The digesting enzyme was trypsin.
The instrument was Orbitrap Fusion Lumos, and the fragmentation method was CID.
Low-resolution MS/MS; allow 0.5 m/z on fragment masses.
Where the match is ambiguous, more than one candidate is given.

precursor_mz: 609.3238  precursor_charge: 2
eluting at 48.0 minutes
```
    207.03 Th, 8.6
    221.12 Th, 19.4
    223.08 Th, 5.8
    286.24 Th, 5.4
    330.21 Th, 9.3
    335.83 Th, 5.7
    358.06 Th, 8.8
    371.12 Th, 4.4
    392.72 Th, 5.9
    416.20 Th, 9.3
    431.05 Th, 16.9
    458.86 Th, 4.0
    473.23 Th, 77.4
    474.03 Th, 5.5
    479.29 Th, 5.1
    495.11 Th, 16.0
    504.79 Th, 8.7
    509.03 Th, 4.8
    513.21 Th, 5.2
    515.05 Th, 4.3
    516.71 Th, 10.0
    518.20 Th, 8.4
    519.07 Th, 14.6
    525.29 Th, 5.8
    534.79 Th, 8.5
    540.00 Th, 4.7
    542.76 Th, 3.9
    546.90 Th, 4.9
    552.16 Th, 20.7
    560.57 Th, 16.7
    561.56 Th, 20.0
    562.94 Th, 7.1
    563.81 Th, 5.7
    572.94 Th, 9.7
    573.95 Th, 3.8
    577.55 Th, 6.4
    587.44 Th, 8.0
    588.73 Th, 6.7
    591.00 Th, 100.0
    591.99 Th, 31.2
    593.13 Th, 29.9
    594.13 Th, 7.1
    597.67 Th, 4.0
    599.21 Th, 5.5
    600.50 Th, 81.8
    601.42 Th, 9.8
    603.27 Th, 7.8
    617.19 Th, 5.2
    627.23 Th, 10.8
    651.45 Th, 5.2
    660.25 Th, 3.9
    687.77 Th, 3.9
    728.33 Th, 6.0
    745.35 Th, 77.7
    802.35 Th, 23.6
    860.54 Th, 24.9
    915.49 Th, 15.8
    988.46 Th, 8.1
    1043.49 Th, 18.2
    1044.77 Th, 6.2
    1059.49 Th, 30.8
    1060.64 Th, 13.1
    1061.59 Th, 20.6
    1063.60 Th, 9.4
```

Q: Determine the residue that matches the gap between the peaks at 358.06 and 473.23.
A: The spacing of 115.17 matches aspartate (D), whose residue mass is 115.03.

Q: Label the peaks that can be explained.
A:
330.21: a1
358.06: b1
416.20: y3
473.23: b2
513.21: y4-NH3
599.21: y5-H2O
600.50: precursor-H2O 2+
728.33: y6-NH3
745.35: y6
802.35: b5
860.54: y7
915.49: b6
1043.49: b7

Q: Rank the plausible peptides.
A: [TMT6plex]-QDQSNIQR
Assignment confidence: 0.99

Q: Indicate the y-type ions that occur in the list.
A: y3, y6 and y7.

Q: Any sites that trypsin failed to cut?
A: None.

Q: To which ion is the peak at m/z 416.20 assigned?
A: The ion observed at m/z 416.20 is y3. It represents the last 3 residues (IQR), charge 1+.